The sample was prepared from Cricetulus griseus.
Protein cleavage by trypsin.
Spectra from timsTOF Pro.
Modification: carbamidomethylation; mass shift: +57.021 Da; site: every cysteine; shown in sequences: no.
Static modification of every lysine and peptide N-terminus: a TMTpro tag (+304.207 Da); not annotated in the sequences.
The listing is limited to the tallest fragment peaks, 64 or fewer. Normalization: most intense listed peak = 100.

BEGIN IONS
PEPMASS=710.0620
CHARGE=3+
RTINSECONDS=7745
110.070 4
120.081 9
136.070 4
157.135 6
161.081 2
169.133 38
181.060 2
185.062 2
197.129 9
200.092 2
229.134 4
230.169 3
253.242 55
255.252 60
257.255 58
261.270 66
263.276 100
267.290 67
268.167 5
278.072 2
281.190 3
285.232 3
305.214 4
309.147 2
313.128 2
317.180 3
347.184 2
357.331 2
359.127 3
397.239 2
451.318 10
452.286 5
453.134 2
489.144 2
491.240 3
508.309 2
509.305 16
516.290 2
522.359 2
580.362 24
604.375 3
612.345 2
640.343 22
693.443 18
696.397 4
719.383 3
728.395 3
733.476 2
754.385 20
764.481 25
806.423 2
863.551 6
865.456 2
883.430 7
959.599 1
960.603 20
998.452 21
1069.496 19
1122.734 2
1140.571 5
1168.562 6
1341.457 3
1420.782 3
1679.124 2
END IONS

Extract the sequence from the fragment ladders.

Taking the precursor at m/z 710.0620 with its charge of 3+, we get a neutral mass of 2127.164 Da.

y-ion series, C-terminus onward, starting at 19.018 (water plus a proton):
y1 451.318: +432.300 = K(+304.21)
y2 580.362: +129.044 = E
y3 693.443: +113.081 = L/I
y4 764.481: +71.038 = A
y5 863.551: +99.070 = V
y6 960.603: +97.052 = P
The gap from the last y ion to the whole peptide (MH+) is 1167.57, which corresponds to an unassigned stretch

The b ions, taken from the N-terminus, build up from a proton (1.007):
b1 452.286: +451.279 = F with the terminal +304.21
b2 509.305: +57.019 = G
b3 640.343: +131.038 = M
b4 754.385: +114.042 = N
b5 883.430: +129.045 = E
b6 998.452: +115.022 = D
b7 1069.496: +71.044 = A
b8 1168.562: +99.066 = V

It matches FGMNEDAVPVAIEK, which is 2127.153 Da by calculation. Caveat: nothing in these steps tells L from I.

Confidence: high, 99%
Identified fragments:
120.081: imm F
268.167: internal AVP
305.214: tag ion
451.318: y1
452.286: b1
509.305: b2
580.362: y2
612.345: a3
640.343: b3
693.443: y3
754.385: b4
764.481: y4
863.551: y5
883.430: b5
960.603: y6
998.452: b6
1069.496: b7
1140.571: a8
1168.562: b8